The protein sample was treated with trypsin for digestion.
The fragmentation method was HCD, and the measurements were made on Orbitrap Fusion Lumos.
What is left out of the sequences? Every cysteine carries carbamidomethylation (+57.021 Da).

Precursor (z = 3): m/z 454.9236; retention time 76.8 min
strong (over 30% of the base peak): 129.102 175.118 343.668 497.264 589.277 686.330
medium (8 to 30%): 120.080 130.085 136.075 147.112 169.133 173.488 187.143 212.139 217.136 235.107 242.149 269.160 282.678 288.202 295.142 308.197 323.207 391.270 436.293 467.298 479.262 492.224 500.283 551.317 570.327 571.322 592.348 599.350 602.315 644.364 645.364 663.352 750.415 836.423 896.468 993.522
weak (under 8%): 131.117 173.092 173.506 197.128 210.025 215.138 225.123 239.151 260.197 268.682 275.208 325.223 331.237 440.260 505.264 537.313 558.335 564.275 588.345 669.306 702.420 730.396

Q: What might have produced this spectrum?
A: IQKPPLPPAMDR
Probability correct: 0.99

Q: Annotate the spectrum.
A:
  589.277 y5
  686.330 y6
  343.668 y6(2+)
  175.118 y1
  497.264 y9(2+)
  295.142 y5(2+)
  492.224 y4
  896.468 y8
  242.149 b2
  436.293 internal-KPPL
  308.197 internal-PPL
  993.522 y9
  323.207 internal-KPP
  282.678 b5(2+)
  467.298 b4
  225.123 b2-NH3
  537.313 b10(2+)
  669.306 y6-NH3

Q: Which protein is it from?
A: Lymphocyte cytosolic protein 2 (Lcp2, Q60787), residues 279 to 290; it is shared, with other genes numbering 1.

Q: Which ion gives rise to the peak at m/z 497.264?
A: m/z 497.264: y9(2+), the last 9 residues (PPLPPAMDR), charge 2+.

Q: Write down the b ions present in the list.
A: b2, b4, b5 and b10.